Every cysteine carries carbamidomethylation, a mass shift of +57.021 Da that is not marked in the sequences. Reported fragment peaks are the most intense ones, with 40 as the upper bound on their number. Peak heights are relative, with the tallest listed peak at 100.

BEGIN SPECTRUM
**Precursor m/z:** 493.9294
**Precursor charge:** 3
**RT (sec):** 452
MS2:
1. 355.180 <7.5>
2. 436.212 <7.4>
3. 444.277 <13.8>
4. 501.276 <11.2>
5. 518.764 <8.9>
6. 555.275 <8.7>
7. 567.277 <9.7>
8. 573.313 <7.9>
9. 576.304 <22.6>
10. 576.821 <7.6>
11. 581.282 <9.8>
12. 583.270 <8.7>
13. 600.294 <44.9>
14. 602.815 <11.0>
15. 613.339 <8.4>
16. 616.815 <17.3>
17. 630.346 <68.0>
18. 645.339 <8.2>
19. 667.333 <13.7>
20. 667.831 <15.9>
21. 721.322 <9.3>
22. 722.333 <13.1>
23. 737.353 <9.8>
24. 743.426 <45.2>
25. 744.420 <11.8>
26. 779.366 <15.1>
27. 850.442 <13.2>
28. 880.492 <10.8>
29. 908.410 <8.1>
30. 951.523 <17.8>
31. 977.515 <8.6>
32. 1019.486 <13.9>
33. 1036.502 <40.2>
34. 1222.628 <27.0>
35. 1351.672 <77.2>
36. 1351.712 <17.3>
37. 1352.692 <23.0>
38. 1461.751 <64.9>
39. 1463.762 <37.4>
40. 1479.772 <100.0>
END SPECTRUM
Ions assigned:
| m/z | ion |
|---|---|
| 1479.772 | prec |
| 1351.672 | y13 |
| 630.346 | y6 |
| 743.426 | y7 |
| 600.294 | b6 |
| 1036.502 | b10 |
| 1222.628 | y12 |
| 576.304 | y11^2 |
| 951.523 | y9 |
| 616.815 | b12^2 |
| 667.831 | y13-17^2 |
| 1019.486 | b10-17 |
| 444.277 | y4 |
| 667.333 | b13^2 |
| 850.442 | b8 |
| 602.815 | y12-18^2 |
| 880.492 | y8 |
| 737.353 | b7 |
| 567.277 | b11^2 |
| 518.764 | b10^2 |
| 583.270 | b6-17 |
| 573.313 | y5 |
Call: KEAAEAHLGEPVTK 99%
Modifications: none
Chemical formula: C64H106N18O22
Matched intensity: 68%
Bonds covered: 12 of 13
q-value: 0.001
Taxon: Caulobacter vibrioides
Residues the ladder does not order: A4-E5

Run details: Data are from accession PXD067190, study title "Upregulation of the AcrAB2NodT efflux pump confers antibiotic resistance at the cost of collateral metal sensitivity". The biological source of the sample is Caulobacter vibrioides. Recorded for this sample: material: whole cells (total protein fraction). Protease used: trypsin. Note that the instrument was timsTOF Pro.